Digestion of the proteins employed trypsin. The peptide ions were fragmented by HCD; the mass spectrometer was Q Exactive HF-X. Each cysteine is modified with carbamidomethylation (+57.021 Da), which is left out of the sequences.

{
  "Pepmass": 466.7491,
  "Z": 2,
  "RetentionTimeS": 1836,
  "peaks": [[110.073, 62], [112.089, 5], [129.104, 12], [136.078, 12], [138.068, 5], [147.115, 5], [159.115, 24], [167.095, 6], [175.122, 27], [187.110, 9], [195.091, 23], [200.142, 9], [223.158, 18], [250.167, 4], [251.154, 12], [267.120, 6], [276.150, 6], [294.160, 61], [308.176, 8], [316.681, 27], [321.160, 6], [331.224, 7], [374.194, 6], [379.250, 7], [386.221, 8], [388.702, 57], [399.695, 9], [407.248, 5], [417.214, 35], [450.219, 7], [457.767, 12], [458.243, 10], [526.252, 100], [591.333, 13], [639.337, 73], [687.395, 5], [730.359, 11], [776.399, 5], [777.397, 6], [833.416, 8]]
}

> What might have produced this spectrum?
VGHIGMYR [confident]

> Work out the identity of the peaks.
immonium H at 110.073 | immonium R-NH3 at 112.089 | a2 at 129.104 | immonium Y at 136.078 | int(GH-CO) at 167.095 | y1 at 175.122 | int(GH) at 195.091 | int(HI-CO) at 223.158 | int(HI) at 251.154 | b3-H2O at 276.150 | b3 at 294.160 | int(GHI) at 308.176 | y2-NH3 at 321.160 | a4 at 379.250 | y6^2+ at 388.702 | b4 at 407.248 | y7^2+ at 417.214 | y4 at 526.252 | y5 at 639.337 | y6 at 776.399 | y7 at 833.416

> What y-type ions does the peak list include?
y1, y4, y5, y6 and y7.

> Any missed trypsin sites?
None present.